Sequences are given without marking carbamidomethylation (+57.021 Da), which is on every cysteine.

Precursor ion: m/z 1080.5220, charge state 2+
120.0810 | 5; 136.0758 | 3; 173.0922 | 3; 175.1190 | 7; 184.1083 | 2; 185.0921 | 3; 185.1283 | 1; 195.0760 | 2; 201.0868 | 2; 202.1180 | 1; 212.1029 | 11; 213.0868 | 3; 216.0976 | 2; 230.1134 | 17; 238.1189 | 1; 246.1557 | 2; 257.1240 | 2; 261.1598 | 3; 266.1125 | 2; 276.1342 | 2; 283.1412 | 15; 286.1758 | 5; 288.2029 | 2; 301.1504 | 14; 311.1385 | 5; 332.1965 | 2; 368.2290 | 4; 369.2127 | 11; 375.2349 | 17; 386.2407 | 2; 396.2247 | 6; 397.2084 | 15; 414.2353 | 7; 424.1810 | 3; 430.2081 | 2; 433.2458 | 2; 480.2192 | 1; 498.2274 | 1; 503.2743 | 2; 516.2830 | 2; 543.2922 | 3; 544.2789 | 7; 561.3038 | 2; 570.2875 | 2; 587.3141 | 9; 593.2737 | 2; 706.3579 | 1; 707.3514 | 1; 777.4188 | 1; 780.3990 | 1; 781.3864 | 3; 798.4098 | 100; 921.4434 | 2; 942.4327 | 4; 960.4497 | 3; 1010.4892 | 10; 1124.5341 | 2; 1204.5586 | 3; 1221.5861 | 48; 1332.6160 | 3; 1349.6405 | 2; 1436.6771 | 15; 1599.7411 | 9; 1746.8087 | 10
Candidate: QTAIFYSQPNPDPNPDSLR (confidence 99%)
PTMs: none | Formula: C95H142N26O32 | Calculated monoisotopic mass: 2159.0283 Da | Error: +0.5 ppm | Share of listed intensity explained: 88% | Cleavages seen: 14 of 18 | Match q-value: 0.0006 | Order taken from the database: Q1-T2, P11-D12, P13-N14, P15-D16
Matched peaks:
- 120.0810: imm(F)
- 136.0758: imm(Y)
- 173.0922: int(TA)
- 175.1190: y1+
- 185.1283: int(AI)
- 202.1180: a2+
- 212.1029: b2-H2O+
- 213.0868: b2-NH3+
- 216.0976: int(SQ)
- 230.1134: b2+
- 261.1598: int(IF)
- 283.1412: b3-H2O+
- 286.1758: int(TAI)
- 288.2029: y2+
- 301.1504: b3+
- 311.1385: int(FY)
- 332.1965: int(AIF)
- 375.2349: y3+
- 386.2407: a4+
- 396.2247: b4-H2O+
- 397.2084: b4-NH3+
- 414.2353: b4+
- 424.1810: int(PNPD)
- 433.2458: int(TAIF)
- 543.2922: b5-H2O+
- 544.2789: b5-NH3+
- 561.3038: b5+
- 570.2875: y5-NH3+
- 587.3141: y5+
- 706.3579: b6-H2O+
- 780.3990: y7-H2O+
- 781.3864: y7-NH3+
- 798.4098: y7+
- 921.4434: b8-H2O+
- 1010.4892: y9+
- 1124.5341: y10+
- 1204.5586: y11-NH3+
- 1221.5861: y11+
- 1332.6160: y12-NH3+
- 1349.6405: y12+
- 1436.6771: y13+
- 1599.7411: y14+
- 1746.8087: y15+

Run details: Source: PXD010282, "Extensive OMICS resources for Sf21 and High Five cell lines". The study's record names Spodoptera frugiperda and Trichoplusia ni. Conditions of this sample: strain: Sf21; material: cells; extract: tryptic peptides, high pH reversed-phase prefractionated; method: MaxQuant Andromeda peak list, HCD FTMS. Peptides were generated by digestion with trypsin. The software merged each recognised isotope cluster into one peak at charge 1.